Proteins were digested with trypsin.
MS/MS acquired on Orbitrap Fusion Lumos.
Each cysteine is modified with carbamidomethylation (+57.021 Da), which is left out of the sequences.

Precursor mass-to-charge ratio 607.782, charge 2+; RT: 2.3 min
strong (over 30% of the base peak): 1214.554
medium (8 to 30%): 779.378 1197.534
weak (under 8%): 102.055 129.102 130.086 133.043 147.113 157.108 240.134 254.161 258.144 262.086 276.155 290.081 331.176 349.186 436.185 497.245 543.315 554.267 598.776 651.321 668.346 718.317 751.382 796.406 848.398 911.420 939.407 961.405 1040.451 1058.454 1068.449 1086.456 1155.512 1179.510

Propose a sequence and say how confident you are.
RPGGEGPQCEK
Confidence in the match: secure

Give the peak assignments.
immonium E (102.055), y1-H2O (129.102), y1-NH3 (130.086), immonium C(cam) (133.043), y1 (147.113), b2 (254.161), y2-H2O (258.144), y2 (276.155), y3 (436.185), b5 (497.245), b6 (554.267), precursor-H2O 2+ (598.776), b7 (651.321), y6 (718.317), a8 (751.382), b8 (779.378), b9 (939.407), y9 (961.405), y10-H2O (1040.451), y10 (1058.454), b10 (1068.449), precursor (1214.554)

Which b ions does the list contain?
b2, b5, b6, b7, b8, b9 and b10.